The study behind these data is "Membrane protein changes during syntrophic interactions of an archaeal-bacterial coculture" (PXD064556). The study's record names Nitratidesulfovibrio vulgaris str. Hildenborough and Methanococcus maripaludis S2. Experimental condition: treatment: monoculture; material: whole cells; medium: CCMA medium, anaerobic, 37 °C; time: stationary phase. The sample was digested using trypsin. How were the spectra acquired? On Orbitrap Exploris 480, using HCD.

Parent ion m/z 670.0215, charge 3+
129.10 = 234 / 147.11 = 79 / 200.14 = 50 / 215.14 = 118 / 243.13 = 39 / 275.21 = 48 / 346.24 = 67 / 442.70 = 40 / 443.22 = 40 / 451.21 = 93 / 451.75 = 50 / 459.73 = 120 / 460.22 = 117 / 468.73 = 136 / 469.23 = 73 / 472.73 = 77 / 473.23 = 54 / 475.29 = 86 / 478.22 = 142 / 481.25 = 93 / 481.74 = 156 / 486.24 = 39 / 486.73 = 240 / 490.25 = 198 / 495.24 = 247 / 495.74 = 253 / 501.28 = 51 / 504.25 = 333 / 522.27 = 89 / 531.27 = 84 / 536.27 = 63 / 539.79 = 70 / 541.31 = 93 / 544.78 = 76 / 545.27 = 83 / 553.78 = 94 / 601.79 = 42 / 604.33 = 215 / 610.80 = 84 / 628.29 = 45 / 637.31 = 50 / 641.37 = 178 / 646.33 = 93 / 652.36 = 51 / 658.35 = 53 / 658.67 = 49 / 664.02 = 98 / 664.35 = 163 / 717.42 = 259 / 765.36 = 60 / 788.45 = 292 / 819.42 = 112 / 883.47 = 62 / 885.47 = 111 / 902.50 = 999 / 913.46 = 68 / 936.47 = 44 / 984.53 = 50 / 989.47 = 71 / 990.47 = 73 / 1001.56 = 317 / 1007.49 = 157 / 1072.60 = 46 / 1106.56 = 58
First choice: EIKHAENNAVNAIEEAKK
Certainty: confident, 99%
PTMs: none; Molecular formula: C85H142N26O30; Calculated mass: 2007.0385 Da; Intensity explained: 72%; Protein's organism: Methanococcus maripaludis; Measured neutral mass: 2007.043 Da; Order taken from the database: E1-I2, H4-N8
Marked peaks: 147.11 = y1, 275.21 = y2, 346.24 = y3, 475.29 = y4, 604.33 = y5, 717.42 = y6, 788.45 = y7, 902.50 = y8, 451.75 = y8^2, 1001.56 = y9, 501.28 = y9^2, 1072.60 = y10, 819.42 = y15^2, 883.47 = y16^2, 243.13 = b2, 468.73 = b8^2, 1007.49 = b9, 504.25 = b9^2, 1106.56 = b10, 553.78 = b10^2, 610.80 = b11^2, 646.33 = b12^2, 129.10 = y1-H2O, 885.47 = y8-NH3, 984.53 = y9-NH3, 459.73 = b8-H2O^2, 460.22 = b8-NH3^2, 989.47 = b9-H2O, 990.47 = b9-NH3, 495.24 = b9-H2O^2, 495.74 = b9-NH3^2, 544.78 = b10-H2O^2, 545.27 = b10-NH3^2, 601.79 = b11-H2O^2, 637.31 = b12-H2O^2, 215.14 = a2, 664.02 = precursor-H2O^3, 664.35 = precursor-NH3^3, 200.14 = int(AK)